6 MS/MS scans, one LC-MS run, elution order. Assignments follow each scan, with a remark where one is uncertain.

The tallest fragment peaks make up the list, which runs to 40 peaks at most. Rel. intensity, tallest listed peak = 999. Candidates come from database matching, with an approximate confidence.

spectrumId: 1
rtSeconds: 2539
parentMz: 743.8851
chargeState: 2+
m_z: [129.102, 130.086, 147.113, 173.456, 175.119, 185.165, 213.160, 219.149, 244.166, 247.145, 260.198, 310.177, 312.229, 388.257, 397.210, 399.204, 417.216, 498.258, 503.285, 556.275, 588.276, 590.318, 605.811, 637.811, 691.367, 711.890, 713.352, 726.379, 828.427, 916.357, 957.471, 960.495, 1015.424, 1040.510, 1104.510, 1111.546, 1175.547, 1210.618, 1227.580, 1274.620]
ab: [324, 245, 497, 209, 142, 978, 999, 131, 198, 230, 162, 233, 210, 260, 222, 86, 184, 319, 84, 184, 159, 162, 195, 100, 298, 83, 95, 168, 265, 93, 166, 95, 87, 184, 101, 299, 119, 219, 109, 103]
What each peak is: y1 +K (147.113), y2 +I (260.198), y4 +GA (388.257), y5 +N(deam) (503.285), y6 +S (590.318), y7 +T (691.367), y8 +H (828.427), y9 +E (957.471), y10 +M(ox) (1104.510), y11 +A (1175.547), y11^2+ (588.276), y12 +V (1274.620), y12^2+ (637.811), b2 +VI (213.160), b3 +V (312.229), b12 (1227.580), y1-18 (129.102), y1-17 (130.086), y10-64 (1040.510), y11-64 (1111.546), y11-64^2+ (556.275), y12-64 (1210.618), y12-64^2+ (605.811), a2 (185.165), precursor-64^2+ (711.890)
Putative peptide: VIVAM(ox)EHTSN(deam)GAIK
Confidence: 99%
Chemical formula: C63H107N17O22S | Calculated mass: 1485.7497 Da | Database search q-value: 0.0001 | Protein's organism: Fusobacterium nucleatum | Observed mass: 1485.756 Da

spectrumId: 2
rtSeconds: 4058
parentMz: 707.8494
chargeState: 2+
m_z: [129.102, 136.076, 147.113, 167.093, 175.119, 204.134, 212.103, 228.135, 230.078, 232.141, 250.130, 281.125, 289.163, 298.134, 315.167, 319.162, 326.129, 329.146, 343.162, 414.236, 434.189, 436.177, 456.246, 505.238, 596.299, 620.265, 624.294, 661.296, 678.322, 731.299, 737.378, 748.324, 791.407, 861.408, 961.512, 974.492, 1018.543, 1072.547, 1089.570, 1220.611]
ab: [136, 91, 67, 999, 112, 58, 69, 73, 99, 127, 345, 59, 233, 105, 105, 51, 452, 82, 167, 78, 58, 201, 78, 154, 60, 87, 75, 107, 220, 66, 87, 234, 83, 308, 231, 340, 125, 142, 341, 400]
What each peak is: y1 +R (175.119), y2 +G (232.141), y6 (678.322), y7 +L (791.407), y9 +GL (961.512), y10 +Q (1089.570), y11 +M (1220.611), b2 +H(cam)M (326.129), b5 +QGL (624.294), b6 +L (737.378), y6-17 (661.296), y10-17 (1072.547), b3-18 (436.177), a1 (167.093), a2 (298.134), a5 (596.299), Y immonium (136.076)
Putative peptide: H(cam)MQGLLPYGEGR
Confidence: 85%
Other possibilities: (cam)-HMQGLLPYGEGR - 5%
The fragments leave the site open.
Chemical formula: C61H95N19O18S | Calculated mass: 1413.6823 Da | Protein's organism: Fusobacterium nucleatum | Observed mass: 1413.684 Da

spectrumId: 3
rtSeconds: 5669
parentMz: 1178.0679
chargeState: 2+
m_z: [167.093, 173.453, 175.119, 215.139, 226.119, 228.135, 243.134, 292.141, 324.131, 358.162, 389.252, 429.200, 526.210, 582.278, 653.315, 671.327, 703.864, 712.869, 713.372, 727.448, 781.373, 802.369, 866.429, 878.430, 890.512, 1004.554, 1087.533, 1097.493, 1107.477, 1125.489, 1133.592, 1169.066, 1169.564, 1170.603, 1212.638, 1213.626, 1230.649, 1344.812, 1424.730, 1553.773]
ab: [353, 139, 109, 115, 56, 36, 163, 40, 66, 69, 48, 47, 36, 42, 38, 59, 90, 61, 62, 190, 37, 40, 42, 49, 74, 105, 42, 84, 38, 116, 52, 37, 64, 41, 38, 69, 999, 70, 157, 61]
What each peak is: y1 +R (175.119), y3 +TI (389.252), y6 +PQL (727.448), y7 +Y (890.512), y8 +N (1004.554), y9 +E (1133.592), y10 +P (1230.649), y11 +H(cam) (1424.730), y11^2+ (712.869), y12 +E (1553.773), y14^2+ +AM (878.430), b2 +EL (243.134), b6 (671.327), b7 +M (802.369), b9 +EH(cam) (1125.489), y10-18 (1212.638), y10-17 (1213.626), y11-18^2+ (703.864), b5-18 (582.278), b6-18 (653.315), b9-18 (1107.477), a2 (215.139), a9 (1097.493), precursor-18^2+ (1169.066), precursor-17^2+ (1169.564), PQ internal (226.119), H(cam)P internal (292.141), EH(cam) internal (324.131), LED internal (358.162), LEDA internal (429.200), AMEH(cam) internal (526.210), y11^2+ M+1 (713.372)
Putative peptide: ELLEDAMEH(cam)PENYPQLTIR
Confidence: 90%
Chemical formula: C102H159N27O35S | Calculated mass: 2354.1213 Da | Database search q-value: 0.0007 | Protein's organism: Fusobacterium nucleatum | Observed mass: 2354.121 Da

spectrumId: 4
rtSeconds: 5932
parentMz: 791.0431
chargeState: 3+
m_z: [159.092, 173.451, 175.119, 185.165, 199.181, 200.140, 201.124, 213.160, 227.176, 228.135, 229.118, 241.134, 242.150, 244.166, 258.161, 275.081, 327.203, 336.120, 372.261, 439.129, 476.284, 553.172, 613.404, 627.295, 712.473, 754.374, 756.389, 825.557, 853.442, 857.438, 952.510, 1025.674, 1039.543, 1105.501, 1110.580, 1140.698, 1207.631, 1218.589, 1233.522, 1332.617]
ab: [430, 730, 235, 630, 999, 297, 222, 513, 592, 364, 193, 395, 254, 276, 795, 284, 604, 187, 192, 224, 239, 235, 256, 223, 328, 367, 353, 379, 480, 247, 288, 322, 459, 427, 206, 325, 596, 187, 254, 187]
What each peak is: y9 (1105.501), y10 +L (1218.589), y11 +N (1332.617), b2 +LI (227.176), y7-18 (857.438), a2 (199.181)
Putative peptide: LINC(cam)YDIFNLN(deam)DNKEDIEK
Confidence: 30%
Other possibilities: LINC(cam)YDIFNLNDN(deam)KEDIEK - 20%; something else - 50%
The fragments leave the site open.
Observed mass: 2370.107 Da

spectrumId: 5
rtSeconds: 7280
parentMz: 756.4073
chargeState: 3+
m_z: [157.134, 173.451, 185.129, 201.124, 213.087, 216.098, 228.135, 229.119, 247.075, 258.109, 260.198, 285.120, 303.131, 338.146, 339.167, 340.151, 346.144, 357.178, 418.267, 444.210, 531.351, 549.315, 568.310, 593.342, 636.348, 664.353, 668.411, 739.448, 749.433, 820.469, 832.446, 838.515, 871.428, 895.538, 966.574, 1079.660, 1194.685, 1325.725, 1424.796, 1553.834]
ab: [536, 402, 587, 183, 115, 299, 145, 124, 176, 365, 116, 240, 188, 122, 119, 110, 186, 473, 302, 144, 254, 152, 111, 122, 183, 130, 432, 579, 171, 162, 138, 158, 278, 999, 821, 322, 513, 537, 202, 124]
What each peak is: y2 +LK (260.198), y4 +SA (418.267), y5 +L (531.351), y6 +H (668.411), y7 +A (739.448), y8 +V (838.515), y9 +G (895.538), y10 +A (966.574), y11 +L (1079.660), y12 +D (1194.685), y13 +M (1325.725), y14 +V (1424.796), y15 +E (1553.834), b2 +LA (185.129), y4-17^2+ (201.124), y16-18^2+ (832.446), b6-18 (568.310), a2 (157.134), TN internal (216.098), VQ internal (228.135), EV internal (229.119), MD internal (247.075), QE internal (258.109), TNS-18 internal (285.120), TNS internal (303.131), VQE-18 internal (339.167), VMD internal (346.144), VQE internal (357.178), SVQE internal (444.210)
Putative peptide: LATNSVQEVMDLAGVAHLSALK
Confidence: 99%
Chemical formula: C98H167N27O32S | Calculated mass: 2266.1991 Da | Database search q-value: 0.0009 | Protein's organism: Fusobacterium nucleatum | Observed mass: 2266.200 Da

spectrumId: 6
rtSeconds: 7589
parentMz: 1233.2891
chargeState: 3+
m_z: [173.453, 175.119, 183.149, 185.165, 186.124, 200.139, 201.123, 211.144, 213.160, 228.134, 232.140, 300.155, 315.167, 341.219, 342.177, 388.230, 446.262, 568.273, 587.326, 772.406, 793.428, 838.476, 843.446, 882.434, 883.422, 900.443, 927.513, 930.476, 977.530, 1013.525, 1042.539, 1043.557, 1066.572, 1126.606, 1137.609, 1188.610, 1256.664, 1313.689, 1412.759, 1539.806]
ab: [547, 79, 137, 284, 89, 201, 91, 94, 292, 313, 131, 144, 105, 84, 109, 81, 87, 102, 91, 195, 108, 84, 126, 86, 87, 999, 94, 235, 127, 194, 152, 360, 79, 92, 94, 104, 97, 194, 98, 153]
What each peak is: y4 (446.262), y8 (900.443), y9 +L (1013.525), y10 +L (1126.606), b2 +LV (213.160), y2-18 (186.124), y3-18 (315.167), y8-18 (882.434), y8-17 (883.422), a2 (185.165), VGA internal (228.134), LEG internal (300.155), NIL internal (341.219), INN internal (342.177), PNNEL internal (568.273)
Putative peptide: LVINNFSSVGAYLFAGTDDDKDNILLPNNELEGK with an M+2 precursor
Confidence: 25%
Other possibilities: LVINNFSSVGAYLFAGTDDDKDNILLPNNEIEGK with an M+2 precursor - 25%; something else - 50%
The sequence fits with Ile and with Leu.
Observed mass: 3696.845 Da (M+2 peak)

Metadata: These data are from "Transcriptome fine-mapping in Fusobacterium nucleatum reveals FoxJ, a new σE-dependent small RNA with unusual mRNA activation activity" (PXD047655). Source species: Fusobacterium nucleatum subsp. nucleatum ATCC 23726. Experimental condition: strain: ATCC 23726; material: cells; genome: NZ_CP028109.1. Peptides were generated by digestion with trypsin. Fragment spectra were generated by HCD and measured on Orbitrap Fusion.